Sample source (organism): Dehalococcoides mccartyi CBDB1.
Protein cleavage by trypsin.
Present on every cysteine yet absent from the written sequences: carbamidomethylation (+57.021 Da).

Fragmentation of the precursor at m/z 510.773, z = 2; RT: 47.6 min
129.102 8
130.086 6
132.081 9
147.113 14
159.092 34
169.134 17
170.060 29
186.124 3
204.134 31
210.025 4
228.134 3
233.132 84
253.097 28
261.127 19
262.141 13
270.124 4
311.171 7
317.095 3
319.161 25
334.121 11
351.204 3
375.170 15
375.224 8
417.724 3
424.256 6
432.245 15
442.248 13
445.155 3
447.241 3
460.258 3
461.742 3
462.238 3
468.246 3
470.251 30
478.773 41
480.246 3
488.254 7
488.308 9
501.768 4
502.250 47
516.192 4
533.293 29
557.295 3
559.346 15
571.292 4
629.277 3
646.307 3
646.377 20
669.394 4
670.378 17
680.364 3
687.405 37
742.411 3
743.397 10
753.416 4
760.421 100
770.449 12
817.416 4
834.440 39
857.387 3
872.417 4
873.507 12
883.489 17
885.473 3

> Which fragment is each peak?
147.11 y1 +K | 204.13 y2 +G | 319.16 y3 +D | 432.25 y4 +I | 533.29 y5 +T | 646.38 y6 +L | 760.42 y7 +N | 873.51 y8 +I | 261.13 b2 +M(+15.99)I | 375.17 b3 +N | 488.25 b4 +L | 817.42 b7 +TID | 129.10 y1-H2O | 130.09 y1-NH3 | 186.12 y2-H2O | 742.41 y7-H2O | 743.40 y7-NH3 | 311.17 b3-CH4SO | 424.26 b4-CH4SO | 571.29 b5-H2O | 753.42 b7-CH4SO | 233.13 a2 | 460.26 a4 | 478.77 prec-CH4SO++ | 501.77 prec-H2O++ | 228.13 internal IN

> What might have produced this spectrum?
M(+15.99)INLTIDGK
Probability correct: 0.99
Likely co-fragmented peptide: WM(+15.99)QALLDK/2 at m/z 510.76, with 262.14 y2 | 334.12 b2 | 375.22 y3 | 488.31 y4 | 559.35 y5 | 646.31 b5 | 687.41 y6 | 834.44 y7